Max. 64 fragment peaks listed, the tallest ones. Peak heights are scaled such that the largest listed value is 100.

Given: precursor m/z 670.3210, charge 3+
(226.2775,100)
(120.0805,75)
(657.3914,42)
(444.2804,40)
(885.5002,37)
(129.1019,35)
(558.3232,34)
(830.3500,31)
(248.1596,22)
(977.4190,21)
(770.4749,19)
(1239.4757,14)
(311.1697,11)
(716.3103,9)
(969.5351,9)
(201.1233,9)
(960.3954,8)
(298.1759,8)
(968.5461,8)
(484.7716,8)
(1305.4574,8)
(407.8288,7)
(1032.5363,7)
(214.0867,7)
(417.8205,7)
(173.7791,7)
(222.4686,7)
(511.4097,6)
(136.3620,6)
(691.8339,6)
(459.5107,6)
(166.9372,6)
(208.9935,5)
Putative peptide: KVEEDDNFM[Oxidation]DLVNPVTK (0.99)
Modified residues: oxidation on M9; Formula: C86H137N21O32S; Mass error: -2.4 ppm; Share of listed intensity explained: 68%; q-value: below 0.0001; Source protein: glutamate--tRNA ligase (CHLRE_11g467547v5, A8JF35); Residues: 679-695; Protein's organism: Chlamydomonas reinhardtii; Order not shown by the fragments: K1-D6, P14-V15, T16-K17
Labelled peaks: imm F 120.0805, y1-H2O 129.1019, internal VT 201.1233, y2 248.1596, internal PVT 298.1759, internal VNP 311.1697, y4 444.2804, y5 558.3232, y6 657.3914, b6 716.3103, y7 770.4749, b7 830.3500, y8 885.5002, b8-NH3 960.3954, b8 977.4190, y9 1032.5363, b10 1239.4757

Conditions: Species listed for the study: Synechocystis sp. PCC 6803 and Chlamydomonas reinhardtii. The sample: extract: co-immunoprecipitation eluate, in-gel trypsin digest. Digestion enzyme: trypsin. Ions fragmented via HCD.